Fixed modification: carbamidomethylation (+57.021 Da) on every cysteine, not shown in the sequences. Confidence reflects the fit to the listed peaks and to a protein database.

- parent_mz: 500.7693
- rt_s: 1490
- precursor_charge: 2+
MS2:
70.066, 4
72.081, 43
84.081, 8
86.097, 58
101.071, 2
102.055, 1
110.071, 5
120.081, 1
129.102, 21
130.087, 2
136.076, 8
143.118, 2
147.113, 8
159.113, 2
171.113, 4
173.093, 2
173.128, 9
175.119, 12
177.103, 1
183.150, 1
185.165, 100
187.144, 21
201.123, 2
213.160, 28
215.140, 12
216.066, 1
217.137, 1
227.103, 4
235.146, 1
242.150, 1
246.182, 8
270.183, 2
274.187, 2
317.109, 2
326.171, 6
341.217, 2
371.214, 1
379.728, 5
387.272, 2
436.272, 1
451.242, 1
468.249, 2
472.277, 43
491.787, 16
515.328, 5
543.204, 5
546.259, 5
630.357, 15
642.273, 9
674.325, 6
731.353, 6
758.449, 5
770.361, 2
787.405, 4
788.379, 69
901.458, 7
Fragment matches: a2 = 185.165, y8 = 788.379, imm(L/I) = 86.097, y4 = 472.277, imm(V) = 72.081, b2 = 213.160, y1-H2O = 129.102, y2 = 246.182, imm(K-NH3) = 84.081, y1 = 147.113, y9 = 901.458, y6 = 674.325, int. PEV = 326.171, y7 = 731.353, imm(P) = 70.066, int. PE = 227.103, int. LG = 171.113, int. GGSD = 317.109, y8-H2O = 770.361, y1-NH3 = 130.087, b3 = 270.183, int. LG-CO = 143.118, imm(E) = 102.055, y9++ = 451.242
Candidates, best first:
1. VLGGSDPEVK (99%)
Modifications: none; Monoisotopic mass: 999.5237 Da; Measured neutral mass: 999.524 Da

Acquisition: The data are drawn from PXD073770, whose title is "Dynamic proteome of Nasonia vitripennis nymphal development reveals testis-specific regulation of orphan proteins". The sample was prepared from Nasonia vitripennis. Enzyme used for proteolysis: trypsin. Spectra from Q Exactive HF.